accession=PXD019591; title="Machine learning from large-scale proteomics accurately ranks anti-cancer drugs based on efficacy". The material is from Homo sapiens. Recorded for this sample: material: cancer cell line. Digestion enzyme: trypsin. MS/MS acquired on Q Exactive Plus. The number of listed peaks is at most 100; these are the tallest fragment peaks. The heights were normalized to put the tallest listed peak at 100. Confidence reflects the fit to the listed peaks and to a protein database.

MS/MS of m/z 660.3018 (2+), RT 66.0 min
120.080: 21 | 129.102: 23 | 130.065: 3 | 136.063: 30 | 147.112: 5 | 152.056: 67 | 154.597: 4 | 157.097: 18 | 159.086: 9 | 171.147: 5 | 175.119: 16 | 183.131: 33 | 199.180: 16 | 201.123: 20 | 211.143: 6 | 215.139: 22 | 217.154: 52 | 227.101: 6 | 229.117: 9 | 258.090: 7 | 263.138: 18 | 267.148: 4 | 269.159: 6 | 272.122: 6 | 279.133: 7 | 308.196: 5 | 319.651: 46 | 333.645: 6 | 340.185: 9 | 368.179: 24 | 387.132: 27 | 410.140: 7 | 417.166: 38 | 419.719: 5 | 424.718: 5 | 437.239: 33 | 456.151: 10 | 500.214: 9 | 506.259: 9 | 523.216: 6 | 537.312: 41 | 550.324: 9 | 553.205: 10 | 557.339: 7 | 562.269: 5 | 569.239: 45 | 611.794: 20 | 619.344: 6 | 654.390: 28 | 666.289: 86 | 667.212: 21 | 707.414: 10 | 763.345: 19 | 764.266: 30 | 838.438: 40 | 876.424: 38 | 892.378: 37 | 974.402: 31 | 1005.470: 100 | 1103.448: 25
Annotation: 217.154 -> y2 +VV, 211.143 -> b2 +IP, 500.214 -> b4 +C(+57.02)E, 667.212 -> b5 +S(+79.97), 764.266 -> b6 +P, 974.402 -> b8 +PL, 1103.448 -> b9 +E, 569.239 -> b5-H3PO4, 666.289 -> b6-H3PO4, 763.345 -> b7-H3PO4, 876.424 -> b8-H3PO4, 1005.470 -> b9-H3PO4, 308.196 -> internal PPL, 340.185 -> internal PLE, 387.132 -> internal PC(+57.02)E, 437.239 -> internal PPLE
Suggested sequence: IPC(+57.02)ES(+79.97)PPLEVV [98%]
Mods: carbamidomethylation on C3 and phosphorylation on S5
Molecular formula: C55H91N12O21PS
Calculated mass: 1318.5880 Da
Error: +0.8 ppm
Explained intensity: 43%
Backbone bonds with an ion: 6 of 10
Protein match: Proliferation marker protein Ki-67 (MKI67, P46013)
Precursor neutral mass: 1318.589 Da